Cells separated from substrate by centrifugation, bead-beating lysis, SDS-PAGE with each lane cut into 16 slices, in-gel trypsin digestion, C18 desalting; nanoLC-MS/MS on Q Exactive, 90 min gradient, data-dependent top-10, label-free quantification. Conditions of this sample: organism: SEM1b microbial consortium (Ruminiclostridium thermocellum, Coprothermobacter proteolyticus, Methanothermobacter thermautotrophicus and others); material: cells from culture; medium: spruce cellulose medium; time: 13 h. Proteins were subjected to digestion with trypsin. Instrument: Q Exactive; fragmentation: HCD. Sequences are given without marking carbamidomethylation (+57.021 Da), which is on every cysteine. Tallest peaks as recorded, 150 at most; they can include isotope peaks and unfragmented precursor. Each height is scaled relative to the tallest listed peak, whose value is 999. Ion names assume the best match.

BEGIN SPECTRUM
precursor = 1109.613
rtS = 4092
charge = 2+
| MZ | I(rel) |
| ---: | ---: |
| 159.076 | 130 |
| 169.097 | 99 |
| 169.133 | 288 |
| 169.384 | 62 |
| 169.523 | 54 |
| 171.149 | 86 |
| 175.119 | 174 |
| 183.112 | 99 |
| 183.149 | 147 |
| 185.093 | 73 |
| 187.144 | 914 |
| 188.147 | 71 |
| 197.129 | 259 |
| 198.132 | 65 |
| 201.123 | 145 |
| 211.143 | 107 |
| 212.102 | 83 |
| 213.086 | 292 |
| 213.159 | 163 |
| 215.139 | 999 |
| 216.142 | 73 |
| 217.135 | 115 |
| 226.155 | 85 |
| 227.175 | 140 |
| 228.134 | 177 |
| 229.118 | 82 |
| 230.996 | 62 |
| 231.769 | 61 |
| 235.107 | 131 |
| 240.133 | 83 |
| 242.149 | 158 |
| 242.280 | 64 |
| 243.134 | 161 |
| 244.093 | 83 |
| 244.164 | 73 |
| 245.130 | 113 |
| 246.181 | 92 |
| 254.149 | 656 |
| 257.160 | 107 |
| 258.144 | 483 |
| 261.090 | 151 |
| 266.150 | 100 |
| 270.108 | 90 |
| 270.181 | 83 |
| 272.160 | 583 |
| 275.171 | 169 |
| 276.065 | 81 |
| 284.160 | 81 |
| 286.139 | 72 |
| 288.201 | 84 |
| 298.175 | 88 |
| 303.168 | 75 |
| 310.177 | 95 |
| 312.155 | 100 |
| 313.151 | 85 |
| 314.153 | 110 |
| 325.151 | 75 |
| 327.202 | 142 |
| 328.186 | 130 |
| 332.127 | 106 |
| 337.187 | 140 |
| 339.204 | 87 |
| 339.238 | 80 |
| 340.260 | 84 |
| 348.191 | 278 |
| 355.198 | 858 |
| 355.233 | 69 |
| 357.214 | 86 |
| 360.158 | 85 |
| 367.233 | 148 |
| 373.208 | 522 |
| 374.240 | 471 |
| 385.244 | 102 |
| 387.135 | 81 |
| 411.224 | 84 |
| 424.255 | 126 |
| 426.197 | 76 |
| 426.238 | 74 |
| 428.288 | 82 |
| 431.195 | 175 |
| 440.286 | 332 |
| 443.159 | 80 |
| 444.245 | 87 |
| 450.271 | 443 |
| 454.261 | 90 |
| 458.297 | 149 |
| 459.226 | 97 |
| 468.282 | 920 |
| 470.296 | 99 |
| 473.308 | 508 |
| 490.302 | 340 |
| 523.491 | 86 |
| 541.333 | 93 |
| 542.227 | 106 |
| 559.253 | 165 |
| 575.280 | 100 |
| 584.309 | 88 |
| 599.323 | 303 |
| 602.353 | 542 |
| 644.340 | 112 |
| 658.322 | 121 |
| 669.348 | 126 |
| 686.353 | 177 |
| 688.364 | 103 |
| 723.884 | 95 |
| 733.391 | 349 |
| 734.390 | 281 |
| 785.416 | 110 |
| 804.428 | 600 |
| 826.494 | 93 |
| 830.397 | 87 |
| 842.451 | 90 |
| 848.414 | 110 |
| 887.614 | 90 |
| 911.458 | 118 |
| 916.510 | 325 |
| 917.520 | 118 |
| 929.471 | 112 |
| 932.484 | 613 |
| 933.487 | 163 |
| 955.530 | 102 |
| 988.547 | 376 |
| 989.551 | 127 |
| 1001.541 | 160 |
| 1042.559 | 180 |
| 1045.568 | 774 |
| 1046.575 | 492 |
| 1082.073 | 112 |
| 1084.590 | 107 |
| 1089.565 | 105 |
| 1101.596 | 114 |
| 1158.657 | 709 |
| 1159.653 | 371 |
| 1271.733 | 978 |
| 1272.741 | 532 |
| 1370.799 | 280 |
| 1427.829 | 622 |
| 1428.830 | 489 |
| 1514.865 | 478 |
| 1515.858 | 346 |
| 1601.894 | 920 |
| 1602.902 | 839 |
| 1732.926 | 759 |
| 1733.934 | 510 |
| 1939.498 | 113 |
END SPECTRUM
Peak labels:
275.171: y2+
374.240: y3+
473.308: y4+
602.353: y5+
733.391: y6+
804.428: y7+
932.484: y8+
1045.568: y9+
1158.657: y10+
1271.733: y11+
1370.799: y12+
1427.829: y13+
1514.865: y14+
1601.894: y15+
1732.926: y16+
215.139: b2+
272.160: b3+
373.208: b4+
848.414: b9+
257.160: y2-H2O+
258.144: y2-NH3+
357.214: y3-NH3+
197.129: b2-H2O+
254.149: b3-H2O+
355.198: b4-H2O+
468.282: b5-H2O+
599.323: b6-H2O+
686.353: b7-H2O+
830.397: b9-H2O+
929.471: b10-H2O+
1042.559: b11-H2O+
187.144: a2+
244.164: a3+
159.076: int. GT
201.123: int. EV-CO
213.159: int. VL
217.135: int. LM-CO
227.175: int. LL
228.134: int. VQ
229.118: int. EV
242.149: int. IQ
245.130: int. LM
261.090: int. ME
270.181: int. GVL
310.177: int. EVV-H2O
327.202: int. VVQ
328.186: int. EVV
332.127: int. AME
340.260: int. LLI
355.233: int. LIQ
360.158: int. MEV
385.244: int. LGTL
431.195: int. AMEV
459.226: int. MEVV
188.147: a2+ isotope
198.132: b2-H2O+ isotope
216.142: b2+ isotope
734.390: y6+ isotope
933.487: y8+ isotope
1046.575: y9+ isotope
1159.653: y10+ isotope
1272.741: y11+ isotope
1428.830: y13+ isotope
1515.858: y14+ isotope
1602.902: y15+ isotope
1733.934: y16+ isotope
Possible peptides:
- TLGTLMSSGVLLIQAMEVVQK - firm, 99%
Modifications: none
Formula: C97H172N24O30S2
Calculated monoisotopic mass: 2217.2113 Da
Protein: Type II secretion system F domain-containing protein (Cthe_1105, A3DEF8)
Residues: 275-295
Species: Acetivibrio thermocellus
Observed mass: 2217.211 Da